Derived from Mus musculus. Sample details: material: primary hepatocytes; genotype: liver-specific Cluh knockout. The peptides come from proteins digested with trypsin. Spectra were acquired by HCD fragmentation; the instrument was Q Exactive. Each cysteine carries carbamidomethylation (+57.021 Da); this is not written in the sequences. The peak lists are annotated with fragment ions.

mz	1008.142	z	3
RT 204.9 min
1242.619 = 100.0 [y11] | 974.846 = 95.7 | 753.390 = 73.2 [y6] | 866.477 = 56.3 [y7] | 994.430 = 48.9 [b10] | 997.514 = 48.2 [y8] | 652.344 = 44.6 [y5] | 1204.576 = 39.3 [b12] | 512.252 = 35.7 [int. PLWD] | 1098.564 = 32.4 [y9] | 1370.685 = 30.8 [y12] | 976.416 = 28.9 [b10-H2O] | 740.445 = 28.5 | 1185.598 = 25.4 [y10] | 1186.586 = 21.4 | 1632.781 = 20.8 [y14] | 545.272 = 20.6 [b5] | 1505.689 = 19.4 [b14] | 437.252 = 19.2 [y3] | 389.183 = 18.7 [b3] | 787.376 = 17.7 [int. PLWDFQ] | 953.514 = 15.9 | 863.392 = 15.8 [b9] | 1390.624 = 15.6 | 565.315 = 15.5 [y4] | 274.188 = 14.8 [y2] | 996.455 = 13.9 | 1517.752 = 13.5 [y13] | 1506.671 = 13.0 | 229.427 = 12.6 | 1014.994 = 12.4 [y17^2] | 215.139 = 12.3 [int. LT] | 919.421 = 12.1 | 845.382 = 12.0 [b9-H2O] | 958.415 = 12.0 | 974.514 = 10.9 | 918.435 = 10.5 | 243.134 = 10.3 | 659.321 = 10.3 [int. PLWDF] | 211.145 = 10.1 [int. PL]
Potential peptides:
1. PYQGVGSSSMPLWDFQGSTMLTSQYVR	0.99
PTMs: none
Elemental formula: C134H200N34O42S2
Share of listed intensity explained: 75%
Bond coverage: 18 of 26
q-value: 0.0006
Neutral mass: 3021.404 Da